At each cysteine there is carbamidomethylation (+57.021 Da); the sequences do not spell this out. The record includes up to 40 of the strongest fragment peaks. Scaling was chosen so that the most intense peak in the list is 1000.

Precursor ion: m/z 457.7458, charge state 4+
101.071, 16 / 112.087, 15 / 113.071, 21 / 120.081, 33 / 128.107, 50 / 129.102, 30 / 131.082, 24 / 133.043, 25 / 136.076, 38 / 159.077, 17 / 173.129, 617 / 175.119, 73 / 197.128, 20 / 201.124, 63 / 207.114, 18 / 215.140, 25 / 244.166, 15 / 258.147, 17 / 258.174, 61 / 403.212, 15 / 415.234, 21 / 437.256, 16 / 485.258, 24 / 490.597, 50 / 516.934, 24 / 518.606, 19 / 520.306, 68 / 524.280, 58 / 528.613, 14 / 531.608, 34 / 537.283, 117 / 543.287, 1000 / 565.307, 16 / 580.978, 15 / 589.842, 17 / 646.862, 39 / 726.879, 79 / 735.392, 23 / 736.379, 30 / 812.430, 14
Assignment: SIGTCNRPLGAGEALRR - 99%
Mods: only the fixed ones; Elemental formula: C74H130N28O24S; Monoisotopic mass: 1826.9533 Da; Intensity explained: 80%; Backbone bonds with an ion: 9 of 16; Organism: Homo sapiens; Measured neutral mass: 1826.954 Da; Residues whose order the peaks leave open: N6-R7, P8-L9, G10-E13, A14-R16
Annotation:
mz,ion
112.087,immonium R-17
131.082,internal GT-28
133.043,immonium C(cam)
159.077,internal GT
173.129,a2
175.119,y1
201.124,b2
258.147,b3
258.174,y4(2+)
415.234,y8(2+)
437.256,y12(3+)
490.597,y13(3+)
520.306,y10(2+)
524.280,y14(3+)
543.287,y15(3+)
580.978,y16(3+)
589.842,y11-17(2+)
646.862,y12-17(2+)
726.879,y13-17(2+)
735.392,y13(2+)

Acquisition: The sample under study is from Homo sapiens. The sample: strain: HEK293; material: cultured cells; genotype: expressing SELENON R189* nonsense variant (FLAG-tagged); treatment: sodium selenite; dose: 1 µM; extract: whole-cell lysate, gel-separated. Digested with trypsin. How were the spectra acquired? On Q Exactive, using HCD.